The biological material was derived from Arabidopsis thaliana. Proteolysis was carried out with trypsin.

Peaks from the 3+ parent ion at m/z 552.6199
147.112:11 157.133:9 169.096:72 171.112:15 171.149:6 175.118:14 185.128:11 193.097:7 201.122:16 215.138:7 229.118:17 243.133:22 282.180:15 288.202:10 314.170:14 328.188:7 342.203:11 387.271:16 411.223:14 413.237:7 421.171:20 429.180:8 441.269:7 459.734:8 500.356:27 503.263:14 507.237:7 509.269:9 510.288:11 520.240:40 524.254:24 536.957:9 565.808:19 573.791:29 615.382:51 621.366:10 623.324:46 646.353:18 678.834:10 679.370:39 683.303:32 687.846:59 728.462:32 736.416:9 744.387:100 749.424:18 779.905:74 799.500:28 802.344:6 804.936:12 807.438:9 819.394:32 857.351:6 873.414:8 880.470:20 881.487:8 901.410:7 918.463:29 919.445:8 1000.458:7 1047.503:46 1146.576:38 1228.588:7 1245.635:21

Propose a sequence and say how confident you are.
PALEVVEVC(cam)RPC(cam)VK
ID confidence: good

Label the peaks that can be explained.
744.39	y12(2+)
779.91	y13(2+)
169.10	b2
687.85	y11(2+)
623.32	y10(2+)
1047.50	y8
1146.58	y9
819.39	y6
573.79	y9(2+)
918.46	y7
524.25	y8(2+)
243.13	int. LE
1245.64	y10
229.12	int. EV
201.12	int. EV-CO
282.18	b3
314.17	int. ALE
411.22	b4
503.26	y4
510.29	b5
342.20	int. LEV
147.11	y1
185.13	int. AL
678.83	y11-H2O(2+)
157.13	int. AL-CO
459.73	y7(2+)
215.14	int. LE-CO
441.27	int. LEVV
328.19	int. EVV
413.24	int. ALEV

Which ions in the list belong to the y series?
y1, y4, y6, y7, y8, y9, y10, y11, y12 and y13.

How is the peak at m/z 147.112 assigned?
Identity of m/z 147.112: y1 - the last residue (K), charge 1+.